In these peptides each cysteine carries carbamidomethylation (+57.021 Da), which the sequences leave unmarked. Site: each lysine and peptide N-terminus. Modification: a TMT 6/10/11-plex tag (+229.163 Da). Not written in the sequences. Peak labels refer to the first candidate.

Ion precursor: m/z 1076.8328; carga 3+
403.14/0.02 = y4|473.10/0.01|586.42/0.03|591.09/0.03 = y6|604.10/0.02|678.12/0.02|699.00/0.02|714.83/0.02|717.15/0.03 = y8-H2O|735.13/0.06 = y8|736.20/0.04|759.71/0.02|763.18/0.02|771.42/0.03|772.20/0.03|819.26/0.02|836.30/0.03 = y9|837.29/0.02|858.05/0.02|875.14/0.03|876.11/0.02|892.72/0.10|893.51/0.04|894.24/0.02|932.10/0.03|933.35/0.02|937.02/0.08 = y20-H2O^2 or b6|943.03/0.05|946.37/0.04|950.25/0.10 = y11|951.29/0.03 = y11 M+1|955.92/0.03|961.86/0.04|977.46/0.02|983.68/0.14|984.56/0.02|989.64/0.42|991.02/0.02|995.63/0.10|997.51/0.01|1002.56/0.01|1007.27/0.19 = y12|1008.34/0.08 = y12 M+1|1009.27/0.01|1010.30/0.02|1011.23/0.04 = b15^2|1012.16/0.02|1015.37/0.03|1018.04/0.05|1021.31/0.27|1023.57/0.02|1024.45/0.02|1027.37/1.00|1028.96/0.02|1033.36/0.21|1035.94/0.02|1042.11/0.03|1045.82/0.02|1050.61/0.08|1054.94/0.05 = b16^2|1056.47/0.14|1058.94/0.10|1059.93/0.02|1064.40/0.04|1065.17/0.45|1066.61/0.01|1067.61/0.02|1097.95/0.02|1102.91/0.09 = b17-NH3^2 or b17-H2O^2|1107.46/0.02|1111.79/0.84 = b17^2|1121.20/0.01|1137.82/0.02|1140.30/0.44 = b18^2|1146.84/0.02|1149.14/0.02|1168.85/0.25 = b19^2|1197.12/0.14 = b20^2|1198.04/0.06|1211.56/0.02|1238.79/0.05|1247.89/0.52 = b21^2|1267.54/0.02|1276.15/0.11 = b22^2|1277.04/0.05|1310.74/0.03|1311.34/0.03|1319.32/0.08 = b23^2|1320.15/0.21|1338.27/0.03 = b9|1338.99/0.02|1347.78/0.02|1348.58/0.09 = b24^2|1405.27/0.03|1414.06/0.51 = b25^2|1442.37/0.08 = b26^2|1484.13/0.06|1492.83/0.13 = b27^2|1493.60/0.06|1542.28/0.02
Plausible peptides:
- ESESCDCLQGFQLTHSLGGGTGSGMGTLL, near certain, 99%
Modifications: only the fixed ones
Theoretical neutral mass: 3227.4736 Da
Neutral mass: 3227.477 Da
Peptide ends: one end was not made by the enzyme

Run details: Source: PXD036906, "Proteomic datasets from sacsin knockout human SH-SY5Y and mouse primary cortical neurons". Sample from Mus musculus. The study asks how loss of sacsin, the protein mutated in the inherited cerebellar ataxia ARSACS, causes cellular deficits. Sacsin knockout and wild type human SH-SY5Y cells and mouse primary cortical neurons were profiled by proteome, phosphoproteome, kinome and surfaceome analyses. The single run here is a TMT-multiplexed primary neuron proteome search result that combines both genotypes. Protein digestion was performed with trypsin. Precursor fragmentation: CID. The fragment scans are low resolution (about ±0.5 m/z).